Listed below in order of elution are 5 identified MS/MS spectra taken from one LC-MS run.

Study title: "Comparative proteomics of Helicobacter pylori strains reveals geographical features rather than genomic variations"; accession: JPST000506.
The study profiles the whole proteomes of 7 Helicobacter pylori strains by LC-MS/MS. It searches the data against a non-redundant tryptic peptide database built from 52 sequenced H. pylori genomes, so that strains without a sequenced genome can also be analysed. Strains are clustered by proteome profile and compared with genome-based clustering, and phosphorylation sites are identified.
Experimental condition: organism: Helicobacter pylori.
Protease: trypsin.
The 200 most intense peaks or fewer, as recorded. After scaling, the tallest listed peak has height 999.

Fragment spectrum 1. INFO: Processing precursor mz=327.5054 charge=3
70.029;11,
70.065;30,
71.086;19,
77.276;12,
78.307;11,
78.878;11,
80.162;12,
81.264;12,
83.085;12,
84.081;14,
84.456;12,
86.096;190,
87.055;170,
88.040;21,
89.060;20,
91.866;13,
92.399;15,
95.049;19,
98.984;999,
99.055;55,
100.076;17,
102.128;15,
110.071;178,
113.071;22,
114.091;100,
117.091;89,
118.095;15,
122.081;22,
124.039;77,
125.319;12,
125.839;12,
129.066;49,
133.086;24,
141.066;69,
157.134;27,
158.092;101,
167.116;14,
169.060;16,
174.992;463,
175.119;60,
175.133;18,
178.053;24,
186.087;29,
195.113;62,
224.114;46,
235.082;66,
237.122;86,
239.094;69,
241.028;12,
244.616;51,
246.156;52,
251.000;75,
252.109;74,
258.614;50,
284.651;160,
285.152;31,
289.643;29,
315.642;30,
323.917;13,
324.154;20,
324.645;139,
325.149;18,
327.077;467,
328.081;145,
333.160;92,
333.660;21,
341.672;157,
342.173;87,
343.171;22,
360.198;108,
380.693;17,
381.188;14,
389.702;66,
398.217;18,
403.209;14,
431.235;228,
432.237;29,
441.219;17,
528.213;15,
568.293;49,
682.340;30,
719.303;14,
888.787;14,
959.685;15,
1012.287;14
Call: NALNHANAR, probability 99%
Explained peaks: [(431.24, "y4"), (86.10, "imm L/I"), (110.07, "imm H"), (87.06, "a1"), (284.65, "y5^2"), (341.67, "y6^2"), (360.20, "y3"), (158.09, "a2"), (333.16, "y6-NH3^2"), (342.17, "y6^2 isotope"), (389.70, "y7-NH3^2"), (175.12, "y1"), (246.16, "y2"), (568.29, "y5"), (285.15, "y5^2 isotope"), (682.34, "y6"), (432.24, "y4 isotope"), (186.09, "b2"), (343.17, "y3-NH3"), (333.66, "y6-NH3^2 isotope"), (398.22, "y7^2"), (169.06, "b2-NH3")]

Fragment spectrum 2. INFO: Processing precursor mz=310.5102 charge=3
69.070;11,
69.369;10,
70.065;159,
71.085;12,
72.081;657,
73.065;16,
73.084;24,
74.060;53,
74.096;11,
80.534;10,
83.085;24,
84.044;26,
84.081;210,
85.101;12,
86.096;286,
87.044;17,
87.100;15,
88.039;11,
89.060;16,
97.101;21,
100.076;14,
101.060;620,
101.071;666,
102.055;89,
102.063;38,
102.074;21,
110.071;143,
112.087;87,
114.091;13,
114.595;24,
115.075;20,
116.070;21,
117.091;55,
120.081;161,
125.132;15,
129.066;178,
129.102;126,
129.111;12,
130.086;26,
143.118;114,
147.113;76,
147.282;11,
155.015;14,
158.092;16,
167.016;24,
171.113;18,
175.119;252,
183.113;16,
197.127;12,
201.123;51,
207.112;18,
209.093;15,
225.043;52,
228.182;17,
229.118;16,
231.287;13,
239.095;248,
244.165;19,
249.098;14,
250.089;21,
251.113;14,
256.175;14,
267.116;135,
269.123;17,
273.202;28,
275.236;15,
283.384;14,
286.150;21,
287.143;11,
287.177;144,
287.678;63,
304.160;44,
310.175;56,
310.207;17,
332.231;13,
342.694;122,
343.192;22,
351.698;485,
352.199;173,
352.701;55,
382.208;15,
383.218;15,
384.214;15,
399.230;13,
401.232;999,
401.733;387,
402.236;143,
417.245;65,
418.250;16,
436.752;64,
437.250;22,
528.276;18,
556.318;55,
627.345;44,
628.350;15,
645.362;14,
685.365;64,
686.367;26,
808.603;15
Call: GAVERLER, probability 99%
Explained peaks: [(401.23, "y6^2"), (101.07, "a2"), (72.08, "imm V"), (351.70, "y5^2"), (401.73, "y6^2 isotope"), (86.10, "imm L/I"), (175.12, "y1"), (129.07, "b2"), (352.20, "y5^2 isotope"), (287.18, "y4^2"), (402.24, "y6^2 2nd isotope"), (342.69, "y5-H2O^2"), (143.12, "AV-CO internal"), (102.06, "imm E"), (112.09, "imm R-NH3"), (417.25, "y3"), (685.37, "y5-NH3"), (436.75, "y7^2"), (287.68, "y4^2 isotope"), (556.32, "y4-NH3"), (352.70, "y5^2 2nd isotope"), (201.12, "VE-CO internal"), (304.16, "y2"), (84.04, "imm E-H2O"), (686.37, "y5-NH3 isotope"), (73.08, "imm V isotope"), (437.25, "y7^2 isotope"), (102.07, "a2 isotope"), (286.15, "y2-H2O"), (528.28, "ERLE internal"), (171.11, "AV internal"), (158.09, "y1-NH3"), (229.12, "VE internal"), (418.25, "y3 isotope"), (87.10, "imm L/I isotope")]

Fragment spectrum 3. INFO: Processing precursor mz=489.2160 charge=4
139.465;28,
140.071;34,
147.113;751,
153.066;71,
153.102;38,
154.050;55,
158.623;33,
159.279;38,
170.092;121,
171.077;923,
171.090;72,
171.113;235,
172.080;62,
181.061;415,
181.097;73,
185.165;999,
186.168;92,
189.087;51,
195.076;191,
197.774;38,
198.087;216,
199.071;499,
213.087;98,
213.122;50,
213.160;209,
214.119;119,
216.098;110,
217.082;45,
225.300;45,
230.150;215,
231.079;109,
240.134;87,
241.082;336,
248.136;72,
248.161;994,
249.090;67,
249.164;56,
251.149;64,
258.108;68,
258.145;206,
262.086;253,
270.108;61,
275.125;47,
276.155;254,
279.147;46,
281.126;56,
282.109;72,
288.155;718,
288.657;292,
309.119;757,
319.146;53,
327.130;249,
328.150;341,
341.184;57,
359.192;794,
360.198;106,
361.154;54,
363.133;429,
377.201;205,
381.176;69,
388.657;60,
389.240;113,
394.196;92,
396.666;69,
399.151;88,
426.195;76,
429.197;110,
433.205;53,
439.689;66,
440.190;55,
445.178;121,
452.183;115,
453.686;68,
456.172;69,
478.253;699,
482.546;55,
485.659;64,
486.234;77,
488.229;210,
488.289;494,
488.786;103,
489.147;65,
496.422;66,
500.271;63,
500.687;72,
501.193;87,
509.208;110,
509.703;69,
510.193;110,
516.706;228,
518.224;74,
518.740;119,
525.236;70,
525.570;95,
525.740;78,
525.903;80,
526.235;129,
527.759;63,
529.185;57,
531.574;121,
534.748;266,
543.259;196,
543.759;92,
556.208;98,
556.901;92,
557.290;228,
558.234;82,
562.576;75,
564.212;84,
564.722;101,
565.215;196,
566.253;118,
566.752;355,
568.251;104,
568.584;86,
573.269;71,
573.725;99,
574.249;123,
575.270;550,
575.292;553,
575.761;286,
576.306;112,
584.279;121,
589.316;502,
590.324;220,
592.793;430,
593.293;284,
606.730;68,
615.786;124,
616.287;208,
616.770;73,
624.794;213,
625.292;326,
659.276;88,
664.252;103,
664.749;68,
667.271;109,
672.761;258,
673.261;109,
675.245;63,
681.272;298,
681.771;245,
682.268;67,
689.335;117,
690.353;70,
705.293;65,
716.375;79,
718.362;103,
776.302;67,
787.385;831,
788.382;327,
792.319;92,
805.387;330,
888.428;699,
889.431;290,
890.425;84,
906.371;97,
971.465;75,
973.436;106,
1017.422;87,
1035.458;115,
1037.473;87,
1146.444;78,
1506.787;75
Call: ESQESSDHHLDNPTETK, probability 90%
Explained peaks: [(248.16, "y2"), (359.19, "y3-H2O"), (147.11, "y1"), (288.16, "y5^2"), (478.25, "y4"), (199.07, "b2-H2O"), (328.15, "PTE internal"), (681.27, "b12-H2O^2"), (288.66, "y5^2 isotope"), (327.13, "b3-H2O"), (681.77, "b12-H2O^2 isotope"), (557.29, "y5-H2O"), (230.15, "y2-H2O"), (377.20, "y3"), (689.34, "y6"), (429.20, "PTET internal"), (510.19, "b9-H2O^2"), (360.20, "y3-H2O isotope"), (1037.47, "y9-NH3"), (456.17, "b4-H2O"), (682.27, "b12-H2O^2 2nd isotope"), (527.76, "y9^2"), (249.16, "y2 isotope"), (189.09, "a2"), (279.15, "y5-H2O^2"), (217.08, "b2")]

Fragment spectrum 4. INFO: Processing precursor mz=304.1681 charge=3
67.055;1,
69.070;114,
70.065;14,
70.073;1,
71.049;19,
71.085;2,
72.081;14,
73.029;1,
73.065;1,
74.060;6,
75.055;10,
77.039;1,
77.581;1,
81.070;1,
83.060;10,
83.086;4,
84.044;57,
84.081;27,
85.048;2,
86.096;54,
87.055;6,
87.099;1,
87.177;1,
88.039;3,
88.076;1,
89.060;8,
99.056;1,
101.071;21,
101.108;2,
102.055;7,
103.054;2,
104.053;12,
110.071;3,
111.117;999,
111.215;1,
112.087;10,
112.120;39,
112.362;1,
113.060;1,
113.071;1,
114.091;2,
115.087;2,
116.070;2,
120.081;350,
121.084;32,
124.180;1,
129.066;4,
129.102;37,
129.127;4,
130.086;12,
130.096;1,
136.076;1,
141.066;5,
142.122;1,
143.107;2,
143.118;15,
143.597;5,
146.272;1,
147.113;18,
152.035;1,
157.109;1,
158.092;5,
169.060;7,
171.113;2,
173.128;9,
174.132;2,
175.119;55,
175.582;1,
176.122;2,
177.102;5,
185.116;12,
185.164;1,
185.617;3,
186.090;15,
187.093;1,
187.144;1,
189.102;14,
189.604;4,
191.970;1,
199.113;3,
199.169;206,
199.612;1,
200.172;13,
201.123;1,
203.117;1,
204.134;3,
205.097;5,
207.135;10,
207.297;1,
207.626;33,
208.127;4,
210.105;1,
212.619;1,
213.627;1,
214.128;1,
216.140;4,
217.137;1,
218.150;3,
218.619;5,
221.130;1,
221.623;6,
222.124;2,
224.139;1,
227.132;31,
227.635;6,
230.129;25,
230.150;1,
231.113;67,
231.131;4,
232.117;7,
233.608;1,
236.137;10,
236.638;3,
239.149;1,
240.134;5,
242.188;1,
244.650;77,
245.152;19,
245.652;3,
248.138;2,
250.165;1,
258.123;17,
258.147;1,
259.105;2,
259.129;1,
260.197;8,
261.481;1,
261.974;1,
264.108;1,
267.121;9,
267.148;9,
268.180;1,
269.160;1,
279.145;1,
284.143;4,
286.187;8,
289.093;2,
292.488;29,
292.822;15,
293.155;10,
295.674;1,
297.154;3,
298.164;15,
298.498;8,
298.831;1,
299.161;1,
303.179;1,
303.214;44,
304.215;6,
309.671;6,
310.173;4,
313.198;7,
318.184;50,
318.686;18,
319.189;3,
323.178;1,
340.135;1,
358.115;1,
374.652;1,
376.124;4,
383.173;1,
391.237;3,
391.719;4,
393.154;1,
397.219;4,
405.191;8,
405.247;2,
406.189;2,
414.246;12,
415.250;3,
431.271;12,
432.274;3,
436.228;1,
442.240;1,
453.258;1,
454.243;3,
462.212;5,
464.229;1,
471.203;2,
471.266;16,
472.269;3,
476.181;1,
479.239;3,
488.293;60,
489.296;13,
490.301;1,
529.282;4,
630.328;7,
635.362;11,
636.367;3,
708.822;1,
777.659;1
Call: QFFGQKR, probability 98%
Explained peaks: [(120.08, "imm F"), (244.65, "y4^2"), (488.29, "y4"), (84.04, "imm Q-NH3"), (175.12, "y1"), (318.18, "y5^2"), (207.63, "y3-NH3^2"), (121.08, "imm F isotope"), (84.08, "imm K-NH3"), (101.07, "a1"), (245.15, "y4^2 isotope"), (318.69, "y5^2 isotope"), (258.12, "b2-H2O"), (471.27, "y4-NH3"), (298.16, "precursor-H2O^3"), (489.30, "y4 isotope"), (414.25, "y3-NH3"), (431.27, "y3"), (635.36, "y5"), (236.14, "y4-NH3^2"), (112.09, "imm R-NH3"), (405.19, "b3-H2O"), (298.50, "precursor-H2O^3 isotope"), (286.19, "y2-NH3"), (309.67, "y5-NH3^2"), (158.09, "y1-NH3"), (462.21, "b4-H2O"), (143.60, "y2-NH3^2"), (208.13, "y3-NH3^2 isotope"), (310.17, "y5-NH3^2 isotope"), (391.72, "y6^2"), (216.14, "y3^2"), (245.65, "y4^2 2nd isotope"), (236.64, "y4-NH3^2 isotope"), (472.27, "y4-NH3 isotope"), (319.19, "y5^2 2nd isotope"), (415.25, "y3-NH3 isotope"), (432.27, "y3 isotope"), (636.37, "y5 isotope"), (101.11, "imm K"), (85.05, "imm Q-NH3 isotope"), (259.11, "b2-NH3"), (176.12, "y1 isotope"), (248.14, "a2"), (157.11, "y1-H2O"), (298.83, "precursor-H2O^3 2nd isotope"), (259.13, "b2-H2O isotope"), (490.30, "y4 2nd isotope"), (261.48, "y6^3")]

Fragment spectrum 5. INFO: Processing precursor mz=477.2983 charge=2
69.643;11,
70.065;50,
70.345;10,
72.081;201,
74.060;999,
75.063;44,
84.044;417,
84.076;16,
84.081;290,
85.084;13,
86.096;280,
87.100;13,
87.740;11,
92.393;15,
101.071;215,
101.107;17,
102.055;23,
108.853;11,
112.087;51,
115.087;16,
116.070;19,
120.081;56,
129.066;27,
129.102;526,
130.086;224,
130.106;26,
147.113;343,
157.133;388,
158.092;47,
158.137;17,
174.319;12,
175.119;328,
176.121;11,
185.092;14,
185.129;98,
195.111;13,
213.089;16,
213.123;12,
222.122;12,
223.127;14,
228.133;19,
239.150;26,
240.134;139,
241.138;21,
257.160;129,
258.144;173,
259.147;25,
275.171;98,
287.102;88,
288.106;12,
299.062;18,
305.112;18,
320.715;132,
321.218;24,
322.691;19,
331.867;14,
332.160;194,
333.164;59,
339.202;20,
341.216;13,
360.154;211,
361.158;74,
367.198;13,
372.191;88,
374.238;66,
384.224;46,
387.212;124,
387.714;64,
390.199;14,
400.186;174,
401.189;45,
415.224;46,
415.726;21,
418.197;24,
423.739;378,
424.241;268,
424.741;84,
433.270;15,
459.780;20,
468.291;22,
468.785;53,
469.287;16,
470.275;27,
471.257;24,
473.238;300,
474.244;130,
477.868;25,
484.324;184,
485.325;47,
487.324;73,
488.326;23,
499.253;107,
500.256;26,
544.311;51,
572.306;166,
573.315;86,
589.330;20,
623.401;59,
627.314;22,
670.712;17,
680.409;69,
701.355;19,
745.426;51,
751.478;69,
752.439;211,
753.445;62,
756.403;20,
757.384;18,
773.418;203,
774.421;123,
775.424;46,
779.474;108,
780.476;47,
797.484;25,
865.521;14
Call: AIERPLVR, probability 95%
Explained peaks: [(84.04, "imm E-H2O"), (157.13, "a2"), (175.12, "y1"), (86.10, "imm L/I"), (752.44, "y6-NH3"), (72.08, "imm V"), (484.32, "y4"), (320.72, "y5^2"), (257.16, "y2-NH3"), (779.47, "b7"), (185.13, "b2"), (751.48, "a7"), (680.41, "b6"), (753.45, "y6-NH3 isotope"), (623.40, "y5-NH3"), (468.79, "precursor-NH3^2"), (112.09, "imm R-NH3"), (70.07, "imm P"), (485.33, "y4 isotope"), (780.48, "b7 isotope"), (158.09, "y1-NH3"), (470.28, "b4"), (321.22, "y5^2 isotope"), (102.06, "imm E"), (468.29, "precursor-H2O^2"), (158.14, "a2 isotope"), (469.29, "precursor-NH3^2 isotope"), (433.27, "y7-NH3^2"), (865.52, "y7-NH3"), (87.10, "imm L/I isotope"), (176.12, "y1 isotope")]